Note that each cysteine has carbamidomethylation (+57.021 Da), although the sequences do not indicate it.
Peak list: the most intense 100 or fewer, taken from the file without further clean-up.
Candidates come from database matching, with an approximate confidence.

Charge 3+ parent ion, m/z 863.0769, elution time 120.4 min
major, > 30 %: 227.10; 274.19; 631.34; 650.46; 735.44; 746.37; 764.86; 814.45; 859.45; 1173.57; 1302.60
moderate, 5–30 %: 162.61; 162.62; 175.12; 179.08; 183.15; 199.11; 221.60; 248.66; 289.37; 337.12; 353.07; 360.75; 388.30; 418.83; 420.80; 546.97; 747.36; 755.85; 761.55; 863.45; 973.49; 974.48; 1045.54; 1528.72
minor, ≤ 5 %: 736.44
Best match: AKT(ph)PELLPEPEEEANIDLEDVR
Assignment confidence: 0.90
Modified residues: phosphorylation on T3 | Calculated monoisotopic mass: 2586.2102 Da | Precursor mass error: -0.5 ppm | Source protein: Heterogeneous nuclear ribonucleoprotein U-like protein 2 (LOC113114317, A0A6P6QV41) | Residues: 183-204 | Neutral mass: 2586.209 Da
Ions assigned: 175.12 -> y1 | 274.19 -> y2 | 631.34 -> y5 | 746.37 -> y6 | 859.45 -> y7 | 973.49 -> y8 | 1173.57 -> y10 | 1528.72 -> y13 | 764.86 -> y13++ | 755.85 -> y13-H2O++ | 735.44 -> b7-H3PO4 | 199.11 -> internal PE-CO | 227.10 -> internal PE | 736.44 -> b7-H3PO4 iso1

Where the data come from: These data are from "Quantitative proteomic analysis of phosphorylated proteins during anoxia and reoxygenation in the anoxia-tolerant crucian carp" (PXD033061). Biological source: Carassius carassius. Sample details: material: brain; extract: phosphopeptides (TiO2 enrichment). Proteolysis: trypsin. The spectra were recorded on Q Exactive.